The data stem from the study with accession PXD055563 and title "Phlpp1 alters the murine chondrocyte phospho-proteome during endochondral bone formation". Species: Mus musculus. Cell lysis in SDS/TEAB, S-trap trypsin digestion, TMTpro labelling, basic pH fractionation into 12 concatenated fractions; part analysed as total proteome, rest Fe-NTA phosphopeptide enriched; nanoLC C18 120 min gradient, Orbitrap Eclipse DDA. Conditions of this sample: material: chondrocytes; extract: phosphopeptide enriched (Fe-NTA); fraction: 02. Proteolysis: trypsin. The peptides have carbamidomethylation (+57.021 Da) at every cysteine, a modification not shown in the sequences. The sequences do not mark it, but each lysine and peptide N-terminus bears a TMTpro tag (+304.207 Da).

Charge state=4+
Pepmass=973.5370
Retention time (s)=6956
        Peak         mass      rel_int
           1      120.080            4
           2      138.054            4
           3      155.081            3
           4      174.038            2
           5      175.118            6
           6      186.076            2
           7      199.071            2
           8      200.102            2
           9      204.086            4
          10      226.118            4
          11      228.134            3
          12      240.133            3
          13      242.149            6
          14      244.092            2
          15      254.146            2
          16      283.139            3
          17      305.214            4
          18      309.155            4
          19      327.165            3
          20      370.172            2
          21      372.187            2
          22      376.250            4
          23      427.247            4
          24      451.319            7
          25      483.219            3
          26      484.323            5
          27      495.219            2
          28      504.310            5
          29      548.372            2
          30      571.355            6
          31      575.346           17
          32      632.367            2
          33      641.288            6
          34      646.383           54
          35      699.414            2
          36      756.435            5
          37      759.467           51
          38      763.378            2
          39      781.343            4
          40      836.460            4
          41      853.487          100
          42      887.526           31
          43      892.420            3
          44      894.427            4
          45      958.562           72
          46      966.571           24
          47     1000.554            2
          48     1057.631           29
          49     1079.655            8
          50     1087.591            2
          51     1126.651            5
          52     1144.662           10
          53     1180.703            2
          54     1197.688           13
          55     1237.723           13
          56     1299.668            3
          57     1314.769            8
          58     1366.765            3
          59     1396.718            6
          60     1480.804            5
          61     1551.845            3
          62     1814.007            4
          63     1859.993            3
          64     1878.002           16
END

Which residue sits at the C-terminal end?
R, arginine.

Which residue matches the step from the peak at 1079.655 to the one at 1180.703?
Delta = 101.048; match: threonine (T) (residue mass 101.048).

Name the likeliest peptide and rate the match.
AQAALQAVSAVQSGNLSLPGATANEGTLLPGQSPVLR (very strong, 99%)

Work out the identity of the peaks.
y1 175.118, y4 484.323, y5 571.355, y6 699.414, y7 756.435, y8 853.487, y8(2+) 427.247, y9 966.571, y10 1079.655, y11 1180.703, y12 1237.723, y13 1366.765, y14 1480.804, y15 1551.845, y19 1878.002, b1 376.250, b2 504.310, b3 575.346, b4 646.383, b5 759.467, b6 887.526, b7 958.562, b8 1057.631, b9 1144.662, b11 1314.769, b16 1814.007, y8-NH3 836.460, y19-H2O 1859.993, y22-NH3(2+) 1087.591, b9-H2O 1126.651, b10-H2O 1197.688, PG internal 155.081, QA internal 200.102, PGA internal 226.118, VQ internal 228.134, LQ internal 242.149, NE internal 244.092, PGQ internal 283.139, PGAT internal 327.165, PGQS internal 370.172, VQSG internal 372.187, cleaved tag 305.214

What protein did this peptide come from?
Polypyrimidine tract-binding protein 3 (Ptbp3, Q8BHD7), residues 118 to 154.

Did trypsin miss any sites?
Missed sites: 0.

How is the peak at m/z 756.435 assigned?
You are looking at y7 at m/z 756.435, which corresponds to the last 7 residues (GQSPVLR), charge 1+.

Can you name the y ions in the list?
y1, y4, y5, y6, y7, y8, y9, y10, y11, y12, y13, y14, y15 and y19.